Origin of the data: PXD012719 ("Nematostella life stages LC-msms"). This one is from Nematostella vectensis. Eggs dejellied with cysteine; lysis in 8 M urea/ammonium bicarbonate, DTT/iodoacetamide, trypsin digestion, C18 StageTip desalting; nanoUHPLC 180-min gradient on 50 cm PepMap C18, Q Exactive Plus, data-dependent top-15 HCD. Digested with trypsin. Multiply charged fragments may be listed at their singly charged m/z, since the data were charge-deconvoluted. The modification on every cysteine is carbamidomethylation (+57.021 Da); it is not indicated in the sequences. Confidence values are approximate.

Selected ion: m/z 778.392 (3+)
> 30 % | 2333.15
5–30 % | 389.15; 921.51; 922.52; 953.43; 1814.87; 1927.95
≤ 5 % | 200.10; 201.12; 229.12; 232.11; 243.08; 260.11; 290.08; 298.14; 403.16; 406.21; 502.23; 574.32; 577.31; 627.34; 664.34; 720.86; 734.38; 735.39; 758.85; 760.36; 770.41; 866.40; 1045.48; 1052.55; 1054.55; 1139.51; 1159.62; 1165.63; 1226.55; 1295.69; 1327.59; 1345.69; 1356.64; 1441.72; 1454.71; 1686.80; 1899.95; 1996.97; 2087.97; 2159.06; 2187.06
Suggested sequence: ILREDMTEADRGELGQICVK
Posterior probability: 0.90
Other candidates: none
Modifications: only the fixed ones; Calculated mass: 2332.1515 Da; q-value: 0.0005; Protein: Acyl-CoA synthetase short-chain family member 3, mitochondrial (NEMVEDRAFT_v1g158601, A7RH51); Residues: 480-499; Organism: Nematostella vectensis; Measured neutral mass: 2332.154 Da
Fragment matches: parent 2333.15, b16 1814.87, b17 1927.95, a19 2159.06, a17 1899.95, b18 2087.97, b19 2187.06, y12-H2O²⁺ 664.34, y10 1159.62, b13²⁺ 758.85, b15 1686.80, y12 1345.69, b5 627.34, y18-NH3²⁺ 1045.48, y3 406.21